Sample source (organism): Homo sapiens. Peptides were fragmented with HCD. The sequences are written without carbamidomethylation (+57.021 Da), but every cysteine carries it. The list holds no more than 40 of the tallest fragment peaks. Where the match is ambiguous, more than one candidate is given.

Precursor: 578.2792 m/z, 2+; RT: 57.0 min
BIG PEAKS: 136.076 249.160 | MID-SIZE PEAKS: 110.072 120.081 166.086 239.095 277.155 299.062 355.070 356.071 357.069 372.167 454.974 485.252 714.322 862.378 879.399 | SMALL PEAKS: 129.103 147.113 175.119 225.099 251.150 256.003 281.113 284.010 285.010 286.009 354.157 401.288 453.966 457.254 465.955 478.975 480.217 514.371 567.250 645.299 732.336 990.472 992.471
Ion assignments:
m/z 166.086: y1 +F
m/z 281.113: y2 +D
m/z 645.299: y5 +HLN
m/z 732.336: y6 +S
m/z 879.399: y7 +F
m/z 277.155: b2 +YL
m/z 990.472: b8
m/z 714.322: y6-H2O
m/z 862.378: y7-NH3
m/z 249.160: a2
m/z 225.099: internal SH
m/z 251.150: internal HL
m/z 354.157: internal FSH-H2O
m/z 372.167: internal FSH
m/z 480.217: internal HLND
m/z 485.252: internal LFSH
m/z 110.072: imm. H
m/z 120.081: imm. F
m/z 136.076: imm. Y
Putative IDs:
1. YLFSHLNDF 0.99
Chemical formula: C56H74N12O15 | Precursor error: +3.6 ppm | Bonds covered: 5 of 8 | From protein: Connector enhancer of kinase suppressor of ras 1 (CNKSR1, Q969H4) | Organism: Homo sapiens | Observed mass: 1154.544 Da | Order not fixed by the main ion series: Y1-L2, H5-N7